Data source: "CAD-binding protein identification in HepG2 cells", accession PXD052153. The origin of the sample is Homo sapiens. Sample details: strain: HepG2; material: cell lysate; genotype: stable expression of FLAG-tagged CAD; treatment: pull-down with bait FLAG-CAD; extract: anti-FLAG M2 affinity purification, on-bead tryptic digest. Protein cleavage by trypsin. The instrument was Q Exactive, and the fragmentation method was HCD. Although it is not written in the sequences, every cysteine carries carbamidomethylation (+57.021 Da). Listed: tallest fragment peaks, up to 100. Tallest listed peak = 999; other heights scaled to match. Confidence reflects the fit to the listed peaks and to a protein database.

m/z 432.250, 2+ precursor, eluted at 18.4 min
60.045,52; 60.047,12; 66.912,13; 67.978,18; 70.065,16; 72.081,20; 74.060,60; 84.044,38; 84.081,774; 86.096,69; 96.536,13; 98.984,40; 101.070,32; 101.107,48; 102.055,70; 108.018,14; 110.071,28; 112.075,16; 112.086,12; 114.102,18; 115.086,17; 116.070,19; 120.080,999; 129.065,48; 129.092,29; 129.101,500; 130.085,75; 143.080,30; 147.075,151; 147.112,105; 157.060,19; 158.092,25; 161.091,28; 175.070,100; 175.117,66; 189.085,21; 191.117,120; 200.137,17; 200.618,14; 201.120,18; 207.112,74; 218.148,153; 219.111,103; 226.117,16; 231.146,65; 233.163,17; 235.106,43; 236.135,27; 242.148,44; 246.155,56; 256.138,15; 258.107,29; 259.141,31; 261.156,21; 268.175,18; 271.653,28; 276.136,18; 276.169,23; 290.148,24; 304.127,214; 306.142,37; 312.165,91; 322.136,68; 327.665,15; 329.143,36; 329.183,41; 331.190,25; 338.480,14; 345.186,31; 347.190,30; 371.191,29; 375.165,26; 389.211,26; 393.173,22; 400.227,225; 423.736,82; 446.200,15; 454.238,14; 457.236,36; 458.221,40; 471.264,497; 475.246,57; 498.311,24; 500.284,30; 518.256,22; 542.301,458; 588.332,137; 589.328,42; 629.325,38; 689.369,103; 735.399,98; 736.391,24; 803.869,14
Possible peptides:
- KFIQEAK - 0.99
PTMs: none
Theoretical neutral mass: 862.4913 Da
Share of listed intensity explained: 50%
Backbone bonds with an ion: 6 of 6
Observed mass: 862.485 Da
Interpreted peaks:
imm(E-H2O) 84.044
imm(K-NH3) 84.081
imm(L/I) 86.096
imm(Q) 101.070
a1 101.107
imm(E) 102.055
imm(F) 120.080
y1-H2O 129.101
y1-NH3 130.085
y1 147.112
y2-H2O 200.137
y2-NH3 201.120
y2 218.148
b2-NH3 259.141
b2 276.169
int(QEA) 329.143
y3-H2O 329.183
y3 347.190
int(IQE) 371.191
parent-NH3^2 423.736
y4-H2O 457.236
y4-NH3 458.221
y4 475.246
b4-NH3 500.284
int(FIQE) 518.256
y5 588.332
b5-NH3 629.325
y6 735.399